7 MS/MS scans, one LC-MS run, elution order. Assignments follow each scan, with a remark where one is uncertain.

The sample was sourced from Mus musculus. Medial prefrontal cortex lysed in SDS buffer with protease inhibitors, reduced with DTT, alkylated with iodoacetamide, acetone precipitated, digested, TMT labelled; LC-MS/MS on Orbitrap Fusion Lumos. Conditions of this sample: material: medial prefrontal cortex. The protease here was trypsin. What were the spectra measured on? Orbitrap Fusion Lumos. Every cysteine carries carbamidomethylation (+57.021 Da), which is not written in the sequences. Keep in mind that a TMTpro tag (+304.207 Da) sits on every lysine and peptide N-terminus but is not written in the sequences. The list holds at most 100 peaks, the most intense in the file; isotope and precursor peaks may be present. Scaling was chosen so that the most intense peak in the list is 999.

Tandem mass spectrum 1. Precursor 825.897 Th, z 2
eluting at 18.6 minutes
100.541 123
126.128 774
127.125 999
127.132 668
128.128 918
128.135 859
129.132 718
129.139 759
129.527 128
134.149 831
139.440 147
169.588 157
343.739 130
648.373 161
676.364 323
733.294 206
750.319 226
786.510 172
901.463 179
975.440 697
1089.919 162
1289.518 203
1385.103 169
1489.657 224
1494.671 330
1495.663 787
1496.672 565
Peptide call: GGQEPQPSGSCSR (low, 60%)
Observed mass: 1649.779 Da
Matched peaks: 750.32 is y7 | 975.44 is y9 | 676.36 is b4 | 901.46 is b6 | 733.29 is y7-NH3 | 126.13 is reporter | 127.13 is reporter | 127.13 is reporter | 128.13 is reporter | 128.14 is reporter | 129.13 is reporter | 129.14 is reporter | 134.15 is reporter

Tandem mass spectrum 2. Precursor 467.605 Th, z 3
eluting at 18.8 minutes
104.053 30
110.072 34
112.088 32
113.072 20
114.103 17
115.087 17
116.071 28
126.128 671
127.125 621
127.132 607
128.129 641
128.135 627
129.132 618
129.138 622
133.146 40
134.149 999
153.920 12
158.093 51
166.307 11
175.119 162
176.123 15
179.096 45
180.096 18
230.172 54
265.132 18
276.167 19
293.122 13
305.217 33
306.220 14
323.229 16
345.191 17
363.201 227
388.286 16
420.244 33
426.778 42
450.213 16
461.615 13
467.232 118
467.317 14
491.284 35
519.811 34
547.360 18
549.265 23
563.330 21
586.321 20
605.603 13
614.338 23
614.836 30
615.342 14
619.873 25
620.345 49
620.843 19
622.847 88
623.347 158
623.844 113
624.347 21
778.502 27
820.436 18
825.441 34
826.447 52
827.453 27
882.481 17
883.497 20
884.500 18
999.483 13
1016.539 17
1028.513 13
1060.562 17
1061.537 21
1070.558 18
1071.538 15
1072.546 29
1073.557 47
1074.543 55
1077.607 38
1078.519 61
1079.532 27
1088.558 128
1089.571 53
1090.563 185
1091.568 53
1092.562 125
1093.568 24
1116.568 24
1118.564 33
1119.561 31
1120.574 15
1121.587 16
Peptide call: DKADSTR (moderate, 75%)
Observed mass: 1399.793 Da
Matched peaks: 175.12 is y1 | 276.17 is y2 | 363.20 is y3 | 549.27 is y5 | 491.28 is y6^2 | 420.24 is b1 | 426.78 is b2^2 | 519.81 is b4^2 | 563.33 is b5^2 | 158.09 is y1-NH3 | 345.19 is y3-H2O | 112.09 is immonium R-NH3 | 305.22 is cleaved tag | 126.13 is reporter | 127.13 is reporter | 127.13 is reporter | 128.13 is reporter | 128.14 is reporter | 129.13 is reporter | 129.14 is reporter | 133.15 is reporter | 134.15 is reporter | 176.12 is y1 13C | 306.22 is cleaved tag 13C

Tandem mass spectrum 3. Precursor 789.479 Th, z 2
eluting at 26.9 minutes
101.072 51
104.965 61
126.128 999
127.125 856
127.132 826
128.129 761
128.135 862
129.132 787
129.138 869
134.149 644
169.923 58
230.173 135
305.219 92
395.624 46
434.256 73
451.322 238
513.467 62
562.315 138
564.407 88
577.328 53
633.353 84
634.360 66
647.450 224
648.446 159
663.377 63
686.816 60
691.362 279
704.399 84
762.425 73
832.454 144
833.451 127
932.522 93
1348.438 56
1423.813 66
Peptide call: EQAAQVPVK (high, 90%)
Mods: only the fixed ones
Species: Mus musculus
Observed mass: 1576.943 Da
Matched peaks: 451.32 is y1 | 647.45 is y3 | 434.26 is b1 | 562.32 is b2 | 633.35 is b3 | 704.40 is b4 | 832.45 is b5 | 101.07 is immonium Q | 126.13 is reporter | 127.13 is reporter | 127.13 is reporter | 128.13 is reporter | 128.14 is reporter | 129.13 is reporter | 129.14 is reporter | 134.15 is reporter | 634.36 is b3 13C | 833.45 is b5 13C

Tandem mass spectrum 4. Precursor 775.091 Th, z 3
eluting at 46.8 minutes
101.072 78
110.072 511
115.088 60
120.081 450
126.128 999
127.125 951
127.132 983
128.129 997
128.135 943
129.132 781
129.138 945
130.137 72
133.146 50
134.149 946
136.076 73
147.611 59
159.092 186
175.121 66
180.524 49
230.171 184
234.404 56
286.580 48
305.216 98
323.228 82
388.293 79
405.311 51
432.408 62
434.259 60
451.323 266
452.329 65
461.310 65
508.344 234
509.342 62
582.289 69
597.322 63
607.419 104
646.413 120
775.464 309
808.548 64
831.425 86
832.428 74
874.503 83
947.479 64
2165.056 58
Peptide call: no reliable match
Observed mass: 2322.251 Da

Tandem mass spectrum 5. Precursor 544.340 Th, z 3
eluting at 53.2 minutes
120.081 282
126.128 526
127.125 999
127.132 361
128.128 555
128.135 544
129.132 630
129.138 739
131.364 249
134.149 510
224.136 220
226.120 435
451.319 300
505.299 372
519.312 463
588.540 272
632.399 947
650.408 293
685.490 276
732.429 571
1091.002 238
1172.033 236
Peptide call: not identified
Observed mass: 1629.998 Da

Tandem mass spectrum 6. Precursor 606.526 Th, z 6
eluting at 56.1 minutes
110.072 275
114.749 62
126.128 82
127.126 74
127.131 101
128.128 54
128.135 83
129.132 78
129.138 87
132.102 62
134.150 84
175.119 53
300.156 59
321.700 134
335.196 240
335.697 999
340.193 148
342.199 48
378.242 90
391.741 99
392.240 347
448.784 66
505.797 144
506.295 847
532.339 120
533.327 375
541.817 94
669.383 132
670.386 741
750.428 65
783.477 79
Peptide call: LHDLLYIEEIAQYKEVSRFNLK (low, 50%)
Observed mass: 3633.112 Da
Matched peaks: 670.39 is b3 | 335.70 is b3^2 | 783.48 is b4 | 392.24 is b4^2 | 448.78 is b5^2 | 110.07 is immonium H | 126.13 is reporter | 127.13 is reporter | 127.13 is reporter | 128.13 is reporter | 128.14 is reporter | 129.13 is reporter | 129.14 is reporter | 134.15 is reporter

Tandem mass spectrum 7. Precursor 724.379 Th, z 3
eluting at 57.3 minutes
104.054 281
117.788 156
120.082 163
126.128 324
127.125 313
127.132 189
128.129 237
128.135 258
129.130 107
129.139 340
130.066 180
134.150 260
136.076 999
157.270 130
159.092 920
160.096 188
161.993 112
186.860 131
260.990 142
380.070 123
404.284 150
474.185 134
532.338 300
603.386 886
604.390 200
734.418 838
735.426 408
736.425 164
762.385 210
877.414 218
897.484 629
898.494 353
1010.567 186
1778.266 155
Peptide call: no reliable match
Observed mass: 2170.115 Da